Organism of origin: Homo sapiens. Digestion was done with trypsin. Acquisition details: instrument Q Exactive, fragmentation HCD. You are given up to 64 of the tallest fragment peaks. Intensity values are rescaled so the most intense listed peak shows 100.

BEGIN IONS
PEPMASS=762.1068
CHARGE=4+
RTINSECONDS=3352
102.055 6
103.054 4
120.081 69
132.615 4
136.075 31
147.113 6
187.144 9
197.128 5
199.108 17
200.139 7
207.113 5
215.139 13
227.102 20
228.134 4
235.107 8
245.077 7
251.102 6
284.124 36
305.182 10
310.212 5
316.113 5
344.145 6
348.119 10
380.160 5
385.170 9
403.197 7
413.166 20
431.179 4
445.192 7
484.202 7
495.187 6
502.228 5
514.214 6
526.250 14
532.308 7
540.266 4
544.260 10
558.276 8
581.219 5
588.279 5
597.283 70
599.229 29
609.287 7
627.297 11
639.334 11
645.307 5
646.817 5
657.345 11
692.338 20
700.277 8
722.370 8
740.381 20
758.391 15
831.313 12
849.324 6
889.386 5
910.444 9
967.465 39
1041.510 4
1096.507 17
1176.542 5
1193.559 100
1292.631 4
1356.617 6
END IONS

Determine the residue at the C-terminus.
Lysine (K)

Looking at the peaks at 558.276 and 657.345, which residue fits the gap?
It works out to 99.069, which fits valine (V) (residue mass 99.068).

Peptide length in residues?
28 residues.

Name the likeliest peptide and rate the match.
1) LTIDDVTPADEADYSFVPEGFAC[+57.0215]NLSAK [high]

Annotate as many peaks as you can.
- 147.113: y_1
- 305.182: y_3
- 532.308: y_5
- 692.338: y_6
- 910.444: y_8
- 967.465: y_9
- 1096.507: y_10
- 1193.559: y_11
- 597.283: y_11^2+
- 1292.631: y_12
- 646.817: y_12^2+
- 215.139: b_2
- 558.276: b_5
- 657.345: b_6
- 758.391: b_7
- 1041.510: b_10
- 1356.617: b_13
- 200.139: y_2-H2O
- 1176.542: y_11-NH3
- 588.279: y_11-H2O^2+
- 197.128: b_2-H2O
- 310.212: b_3-H2O
- 540.266: b_5-H2O
- 639.334: b_6-H2O
- 740.381: b_7-H2O
- 187.144: a_2
- 199.108: int. TP
- 207.113: int. SF-CO
- 227.102: int. PE
- 228.134: int. NL
- 235.107: int. SF
- 245.077: int. DE
- 251.102: int. YS
- 284.124: int. PAD
- 316.113: int. ADE
- 344.145: int. IDD
- 385.170: int. TPAD
- 413.166: int. PADE
- 431.179: int. DDVT
- 445.192: int. TIDD
- 484.202: int. PADEA
- 502.228: int. PEGFA
- 599.229: int. PADEAD
- 102.055: E immonium
- 120.081: F immonium
- 136.075: Y immonium